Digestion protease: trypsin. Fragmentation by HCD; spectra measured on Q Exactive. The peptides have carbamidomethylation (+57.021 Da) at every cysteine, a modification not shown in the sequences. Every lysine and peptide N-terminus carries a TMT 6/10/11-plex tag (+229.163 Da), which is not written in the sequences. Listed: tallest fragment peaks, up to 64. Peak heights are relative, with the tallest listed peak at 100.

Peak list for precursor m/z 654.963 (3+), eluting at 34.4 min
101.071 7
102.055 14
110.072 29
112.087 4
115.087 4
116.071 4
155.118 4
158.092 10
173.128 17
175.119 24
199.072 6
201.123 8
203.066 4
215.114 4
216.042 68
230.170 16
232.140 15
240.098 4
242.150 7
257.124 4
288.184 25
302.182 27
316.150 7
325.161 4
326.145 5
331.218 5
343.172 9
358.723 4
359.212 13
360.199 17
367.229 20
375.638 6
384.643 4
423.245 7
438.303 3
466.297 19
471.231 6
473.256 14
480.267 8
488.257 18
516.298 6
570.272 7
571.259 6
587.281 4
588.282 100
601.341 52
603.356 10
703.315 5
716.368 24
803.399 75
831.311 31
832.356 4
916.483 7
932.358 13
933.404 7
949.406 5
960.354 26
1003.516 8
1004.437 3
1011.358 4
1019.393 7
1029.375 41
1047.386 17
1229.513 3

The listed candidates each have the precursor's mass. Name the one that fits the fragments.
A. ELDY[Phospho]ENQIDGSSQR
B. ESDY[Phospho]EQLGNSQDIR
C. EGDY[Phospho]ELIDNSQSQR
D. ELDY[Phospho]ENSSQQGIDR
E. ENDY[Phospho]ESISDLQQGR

Answer: E
Matched b and y ions: 2 for A, 2 for B, 2 for C, 4 for D and 15 for E.

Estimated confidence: 0.99
Fragment assignments: {"y1 +R": 175.12, "y2 +G": 232.14, "y3 +Q": 360.20, "y4 +Q": 488.26, "y5 +L": 601.34, "y6 +D": 716.37, "y7 +S": 803.40, "y8 +I": 916.48, "y9 +S": 1003.52, "b1 +E": 359.21, "b2 +N": 473.26, "b3 +D": 588.28, "b4 +Y[Phospho]": 831.31, "b5 +E": 960.35, "b6 +S": 1047.39, "y1-NH3": 158.09, "y2-NH3": 215.11, "y3-NH3": 343.17, "y4-NH3": 471.23, "b3-H2O": 570.27, "b3-NH3": 571.26, "b6-H2O": 1029.38, "a1": 331.22, "a5": 932.36, "a6": 1019.39, "int(SI-CO)": 173.13, "int(SI)": 201.12, "int(SD)": 203.07, "int(LQ)": 242.15, "int(QQ)": 257.12, "int(ISD)": 316.15, "imm(Q)": 101.07, "imm(E)": 102.06, "imm(R-NH3)": 112.09, "imm(Y(ph))": 216.04, "whole tag": 230.17}